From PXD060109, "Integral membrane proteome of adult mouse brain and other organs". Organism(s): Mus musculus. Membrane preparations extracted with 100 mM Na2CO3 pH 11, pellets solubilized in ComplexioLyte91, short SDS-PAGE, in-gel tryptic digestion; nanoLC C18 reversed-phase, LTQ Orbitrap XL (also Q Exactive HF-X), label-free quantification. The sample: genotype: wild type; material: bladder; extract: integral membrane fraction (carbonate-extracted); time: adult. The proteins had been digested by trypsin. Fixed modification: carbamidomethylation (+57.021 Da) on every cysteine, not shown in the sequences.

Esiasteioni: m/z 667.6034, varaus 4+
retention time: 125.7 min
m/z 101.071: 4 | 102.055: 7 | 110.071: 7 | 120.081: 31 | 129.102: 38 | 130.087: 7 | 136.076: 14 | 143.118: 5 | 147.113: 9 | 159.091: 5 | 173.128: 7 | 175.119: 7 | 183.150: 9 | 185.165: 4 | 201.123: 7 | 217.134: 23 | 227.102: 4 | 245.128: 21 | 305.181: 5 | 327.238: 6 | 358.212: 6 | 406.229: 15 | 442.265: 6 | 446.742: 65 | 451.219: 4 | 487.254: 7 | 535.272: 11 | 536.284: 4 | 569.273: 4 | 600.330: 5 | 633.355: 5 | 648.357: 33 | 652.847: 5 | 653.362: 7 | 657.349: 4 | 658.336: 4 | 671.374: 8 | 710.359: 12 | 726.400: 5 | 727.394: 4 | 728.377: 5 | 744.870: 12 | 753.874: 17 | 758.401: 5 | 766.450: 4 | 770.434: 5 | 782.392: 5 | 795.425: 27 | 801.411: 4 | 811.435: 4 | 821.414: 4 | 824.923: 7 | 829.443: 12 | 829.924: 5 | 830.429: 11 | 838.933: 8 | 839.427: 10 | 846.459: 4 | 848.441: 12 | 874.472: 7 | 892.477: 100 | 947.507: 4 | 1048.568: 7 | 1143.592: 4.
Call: KVVDNTTAKEFADSLGVPFLETSAK
Certainty: secure
Modifications: none; Monoisotopic mass: 2666.3803 Da; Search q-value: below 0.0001; Organism: Mus musculus; Neutral mass: 2666.384 Da; Stretches of unproven order: K1-V3, N5-T7, K9-A12, S23-A24
Fragment matches: imm(E) 102.055; imm(F) 120.081; y1-H2O 129.102; y1-NH3 130.087; y1 147.113; y2-NH3 201.123; internal-PF-CO 217.134; internal-PF 245.128; y3 305.181; b3 327.238; internal-PFL 358.212; y4 406.229; b4 442.265; y8++ 446.742; internal-PFLE 487.254; y5 535.272; y6 648.357; b12++ 652.847; b13++ 710.359; b14-H2O++ 744.870; b14++ 753.874; b7 758.401; y7 795.425; b15-H2O++ 801.411; b8-H2O 811.435; b8 829.443; b16-H2O++ 829.924; b16++ 838.933; y8-H2O 874.472; y8 892.477; y10 1048.568